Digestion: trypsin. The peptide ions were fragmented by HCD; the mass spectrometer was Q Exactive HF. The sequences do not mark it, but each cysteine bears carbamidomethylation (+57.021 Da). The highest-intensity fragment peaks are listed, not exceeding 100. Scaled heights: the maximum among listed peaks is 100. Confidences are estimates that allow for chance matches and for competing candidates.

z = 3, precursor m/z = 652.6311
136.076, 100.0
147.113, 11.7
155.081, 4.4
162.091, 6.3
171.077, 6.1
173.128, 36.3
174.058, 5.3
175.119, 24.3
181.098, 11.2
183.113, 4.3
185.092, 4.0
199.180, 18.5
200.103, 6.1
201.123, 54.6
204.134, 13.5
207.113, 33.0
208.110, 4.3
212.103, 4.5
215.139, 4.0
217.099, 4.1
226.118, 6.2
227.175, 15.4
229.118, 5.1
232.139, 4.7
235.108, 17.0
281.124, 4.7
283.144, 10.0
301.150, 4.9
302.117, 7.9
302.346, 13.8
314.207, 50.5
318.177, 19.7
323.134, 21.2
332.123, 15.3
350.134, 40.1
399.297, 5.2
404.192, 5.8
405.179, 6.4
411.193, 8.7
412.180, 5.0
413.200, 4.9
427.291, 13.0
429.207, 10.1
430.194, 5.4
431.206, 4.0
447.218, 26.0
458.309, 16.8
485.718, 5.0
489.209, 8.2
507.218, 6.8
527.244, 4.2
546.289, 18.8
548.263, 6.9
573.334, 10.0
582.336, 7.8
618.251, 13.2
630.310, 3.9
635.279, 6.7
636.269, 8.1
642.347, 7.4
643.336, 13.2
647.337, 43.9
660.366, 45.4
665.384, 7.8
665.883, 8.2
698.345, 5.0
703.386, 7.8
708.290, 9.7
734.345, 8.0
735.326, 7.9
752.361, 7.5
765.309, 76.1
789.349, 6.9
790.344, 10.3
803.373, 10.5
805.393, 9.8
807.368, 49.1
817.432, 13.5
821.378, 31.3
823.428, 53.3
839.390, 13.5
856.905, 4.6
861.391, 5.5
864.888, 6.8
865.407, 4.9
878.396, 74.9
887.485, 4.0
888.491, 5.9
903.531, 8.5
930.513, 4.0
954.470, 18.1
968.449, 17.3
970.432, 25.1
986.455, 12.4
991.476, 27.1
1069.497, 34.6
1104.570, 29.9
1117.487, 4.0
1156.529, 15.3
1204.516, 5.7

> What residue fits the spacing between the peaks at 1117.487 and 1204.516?
Gap of 87.029 observed, consistent with residue mass 87.032 for serine (S).

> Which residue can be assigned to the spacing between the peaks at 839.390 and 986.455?
The residue matching the gap of 147.065 is phenylalanine (F), residue mass 147.068.

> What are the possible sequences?
QPNPSEVSFYCTVENGK (confidence 0.99)

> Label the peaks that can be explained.
136.08 -> Imm-Y | 807.37 -> y7 | 647.34 -> y6 | 821.38 -> b8-H2O | 447.22 -> y4 | 970.43 -> y8 | 323.13 -> b3-NH3 | 318.18 -> y3 | 546.29 -> y5 | 968.45 -> b9-H2O | 204.13 -> y2 | 839.39 -> b8 | 986.46 -> b9 | 147.11 -> y1 | 790.34 -> y7-NH3 | 429.21 -> y4-H2O | 636.27 -> b6-NH3 | 734.35 -> b7-H2O | 735.33 -> b7-NH3 | 752.36 -> b7 | 789.35 -> y7-H2O | 507.22 -> b5-NH3 | 635.28 -> b6-H2O | 226.12 -> b2 | 404.19 -> y7^2 | 1204.52 -> y10 | 430.19 -> y4-NH3 | 485.72 -> y8^2 | 301.15 -> y3-NH3 | 413.20 -> int PSEV | 208.11 -> b2-H2O | 1117.49 -> y9 | 630.31 -> y6-NH3

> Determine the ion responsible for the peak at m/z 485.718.
The signal at m/z 485.718 corresponds to y8^2, namely the last 8 residues (YCTVENGK), charge 2+.